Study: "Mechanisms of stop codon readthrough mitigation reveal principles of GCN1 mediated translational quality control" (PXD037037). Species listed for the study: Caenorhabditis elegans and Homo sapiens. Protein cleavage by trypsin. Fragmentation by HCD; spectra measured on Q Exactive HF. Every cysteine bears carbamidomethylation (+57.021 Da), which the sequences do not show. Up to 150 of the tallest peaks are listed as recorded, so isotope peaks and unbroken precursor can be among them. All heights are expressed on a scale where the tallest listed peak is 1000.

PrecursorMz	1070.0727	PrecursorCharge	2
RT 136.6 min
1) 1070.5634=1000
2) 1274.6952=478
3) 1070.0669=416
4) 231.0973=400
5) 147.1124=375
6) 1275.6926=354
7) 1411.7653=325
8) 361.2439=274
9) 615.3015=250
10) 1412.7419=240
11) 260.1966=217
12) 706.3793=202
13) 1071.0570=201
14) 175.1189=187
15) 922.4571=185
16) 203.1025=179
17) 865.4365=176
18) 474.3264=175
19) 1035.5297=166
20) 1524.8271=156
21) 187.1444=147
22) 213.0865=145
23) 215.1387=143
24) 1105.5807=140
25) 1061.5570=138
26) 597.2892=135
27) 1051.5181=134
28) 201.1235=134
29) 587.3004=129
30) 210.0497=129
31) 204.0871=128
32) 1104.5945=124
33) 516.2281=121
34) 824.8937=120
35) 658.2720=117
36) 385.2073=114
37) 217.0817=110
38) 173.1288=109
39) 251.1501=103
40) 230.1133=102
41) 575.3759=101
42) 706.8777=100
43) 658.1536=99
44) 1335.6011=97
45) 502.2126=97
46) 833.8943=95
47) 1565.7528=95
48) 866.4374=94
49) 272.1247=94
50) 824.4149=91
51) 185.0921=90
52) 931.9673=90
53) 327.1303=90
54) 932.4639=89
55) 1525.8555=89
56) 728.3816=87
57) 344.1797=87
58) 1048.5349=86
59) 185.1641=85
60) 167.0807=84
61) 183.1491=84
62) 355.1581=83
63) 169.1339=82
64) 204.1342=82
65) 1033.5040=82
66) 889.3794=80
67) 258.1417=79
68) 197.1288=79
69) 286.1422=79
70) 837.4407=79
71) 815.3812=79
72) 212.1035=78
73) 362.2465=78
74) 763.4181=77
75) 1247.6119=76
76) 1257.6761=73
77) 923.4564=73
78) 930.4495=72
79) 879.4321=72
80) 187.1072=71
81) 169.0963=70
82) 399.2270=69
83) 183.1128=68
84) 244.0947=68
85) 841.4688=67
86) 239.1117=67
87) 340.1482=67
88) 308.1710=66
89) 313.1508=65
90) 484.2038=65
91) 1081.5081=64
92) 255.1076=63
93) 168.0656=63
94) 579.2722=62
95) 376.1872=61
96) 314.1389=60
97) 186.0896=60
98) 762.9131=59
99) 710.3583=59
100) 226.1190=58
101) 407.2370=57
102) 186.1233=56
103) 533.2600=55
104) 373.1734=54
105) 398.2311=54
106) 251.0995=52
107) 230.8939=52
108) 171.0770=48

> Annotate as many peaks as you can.
y1 (147.11) | int TL-CO (187.14) | int TL-H2O (197.13) | a2 (203.10) | int TQ-H2O (212.10) | b2-H2O (213.09) | int TL (215.14) | int TQ (230.11) | b2 (231.10) | int NE (244.09) | int IH (251.15) | y2 (260.20) | int DGV (272.12) | int IHG (308.17) | b3 (344.18) | y3 (361.24) | y3 M+1 (362.25) | int LDGV (385.21) | int GVIH (407.24) | y4 (474.33) | b5 (516.23) | y5 (575.38) | a6 (587.30) | b6-H2O (597.29) | b6 (615.30) | y13++ (706.38) | y13++ M+1 (706.88) | b7-H2O (710.36) | b7 (728.38) | y14++ (762.91) | y14++ M+1 (763.42) | b16-H2O++ (824.41) | b16-NH3++ (824.89) | a8 (837.44) | b8 (865.44) | b8 M+1 (866.44) | b9 (922.46) | b9 M+1 (923.46) | b18-NH3++ (931.97) | b18-NH3++ M+1 (932.46) | b10 (1035.53) | precursor-NH3++ (1061.56) | precursor++ (1070.07) | precursor++ M+1 (1070.56) | precursor++ M+2 (1071.06) | y10 (1104.59) | y12-NH3 (1257.68) | y12 (1274.70) | y12 M+1 (1275.69) | y13 (1411.77) | y14 (1524.83)

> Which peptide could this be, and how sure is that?
TELDGVIHGLGNETQTLTIK [confident]